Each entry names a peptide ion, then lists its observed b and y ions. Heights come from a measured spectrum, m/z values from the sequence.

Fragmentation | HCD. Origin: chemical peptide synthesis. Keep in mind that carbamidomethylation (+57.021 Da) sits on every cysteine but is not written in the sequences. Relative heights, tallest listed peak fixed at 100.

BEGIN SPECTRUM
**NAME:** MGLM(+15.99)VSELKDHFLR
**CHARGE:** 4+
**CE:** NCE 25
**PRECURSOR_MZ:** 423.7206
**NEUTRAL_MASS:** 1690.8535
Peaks
175.119; 8% <y1> | 189.069; 10% <b2> | 218.139; 4% <y3^2> | 286.669; 7% <y4^2> | 288.203; 11% <y2> |
302.153; 9% <b3> | 310.184; 9% <y7^3> | 344.182; 3% <y5^2> | 382.208; 8% <y9^3> | 408.230; 18% <y6^2> |
415.231; 3% <y10^3> | 419.870; 1% <b11^3> | 435.271; 16% <y3> | 449.189; 21% <b4> | 464.243; 37% <y11^3> |
464.772; 36% <y7^2> | 501.938; 21% <y12^3> | 520.945; 70% <y13^3> | 529.293; 34% <y8^2> | 548.257; 6% <b5> |
560.772; 1% <b10^2> | 572.330; 16% <y4> | 572.809; 100% <y9^2> | 622.343; 74% <y10^2> | 629.302; 1% <b11^2> |
635.289; 1% <b6> | 687.357; 22% <y5> | 695.861; 77% <y11^2> | 764.332; 1% <b7> | 815.452; 7% <y6> |
928.536; 3% <y7> | 1057.579; 1% <y8> | 1144.611; 2% <y9>
END SPECTRUM

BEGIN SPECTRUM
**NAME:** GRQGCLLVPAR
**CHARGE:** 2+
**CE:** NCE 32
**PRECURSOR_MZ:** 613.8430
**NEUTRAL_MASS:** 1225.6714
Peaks
175.119; 100% <y1> | 214.130; 24% <b2> | 246.156; 9% <y2> | 342.188; 5% <b3> | 343.209; 80% <y3> |
393.208; 5% <b7^2> | 442.277; 26% <y4> | 555.361; 17% <y5> | 585.332; 9% <y10^2> | 668.445; 15% <y6> |
672.325; 13% <b6> | 785.409; 24% <b7> | 828.476; 11% <y7> | 884.477; 82% <b8> | 885.497; 59% <y8> |
1013.556; 25% <y9> | 1052.567; 34% <b10>
END SPECTRUM

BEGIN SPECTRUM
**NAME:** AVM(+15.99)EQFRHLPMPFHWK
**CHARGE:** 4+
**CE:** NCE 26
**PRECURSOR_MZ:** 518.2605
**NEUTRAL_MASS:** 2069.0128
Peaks
147.113; 11% <y1> | 171.113; 20% <b2> | 333.192; 6% <y2> | 357.690; 12% <y5^2> | 409.210; 7% <b10^3> |
470.251; 9% <y3> | 471.736; 14% <y7^2> | 508.243; 12% <b8^2> | 528.278; 3% <y8^2> | 564.785; 23% <b9^2> |
584.965; 7% <y13^3> | 613.311; 17% <b10^2> | 617.319; 6% <y4> | 633.976; 100% <y14^3> | 666.999; 11% <y15^3> |
678.831; 7% <b11^2> | 714.372; 43% <y5> | 942.465; 23% <y7>
END SPECTRUM

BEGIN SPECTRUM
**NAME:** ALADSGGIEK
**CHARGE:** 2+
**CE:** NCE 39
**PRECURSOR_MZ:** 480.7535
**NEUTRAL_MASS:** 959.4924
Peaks
147.113; 21% <y1> | 185.128; 96% <b2> | 256.166; 4% <b3> | 276.155; 44% <y2> | 389.239; 16% <y3> |
446.261; 18% <y4> | 503.282; 23% <y5> | 590.314; 76% <y6> | 705.341; 45% <y7> | 776.378; 100% <y8> |
889.463; 4% <y9>
END SPECTRUM

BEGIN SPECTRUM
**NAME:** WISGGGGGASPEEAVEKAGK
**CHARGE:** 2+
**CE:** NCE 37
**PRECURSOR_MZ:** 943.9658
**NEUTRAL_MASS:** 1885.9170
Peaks
147.113; 8% <y1> | 204.134; 24% <y2> | 275.171; 55% <y3> | 300.171; 26% <b2> | 387.203; 7% <b3> |
403.266; 49% <y4> | 529.280; 11% <y10^2> | 532.309; 53% <y5> | 572.796; 5% <y11^2> | 631.377; 25% <y6> |
702.414; 39% <y7> | 743.347; 5% <b9> | 794.384; 7% <y18^2> | 830.379; 5% <b10> | 831.457; 22% <y8> |
960.500; 9% <y9> | 1056.474; 7% <b12> | 1057.552; 100% <y10> | 1144.584; 40% <y11> | 1215.622; 11% <y12> |
1272.643; 13% <y13> | 1329.664; 15% <y14> | 1386.686; 8% <y15> | 1443.707; 11% <y16> | 1500.729; 14% <y17> |
1587.761; 46% <y18>
END SPECTRUM

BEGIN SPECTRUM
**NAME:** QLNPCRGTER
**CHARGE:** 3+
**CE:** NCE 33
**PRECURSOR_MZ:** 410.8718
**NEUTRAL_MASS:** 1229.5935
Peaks
175.119; 17% <y1> | 242.150; 2% <b2> | 304.162; 1% <y2> | 309.670; 4% <y5^2> | 356.193; 1% <b3> |
385.192; 1% <b6^2> | 389.685; 12% <y6^2> | 405.209; 26% <y3> | 438.211; 100% <y7^2> | 462.231; 11% <y4> |
495.233; 63% <y8^2> | 528.748; 2% <b9^2> | 551.775; 14% <y9^2> | 618.332; 1% <y5>
END SPECTRUM

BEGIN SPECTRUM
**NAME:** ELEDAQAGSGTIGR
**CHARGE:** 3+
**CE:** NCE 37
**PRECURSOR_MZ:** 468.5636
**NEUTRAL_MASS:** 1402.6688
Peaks
175.119; 95% <y1> | 232.140; 100% <y2> | 345.224; 31% <y3> | 372.177; 28% <b3> | 503.294; 90% <y5> |
590.326; 39% <y6> | 647.347; 63% <y7> | 718.384; 30% <y8>
END SPECTRUM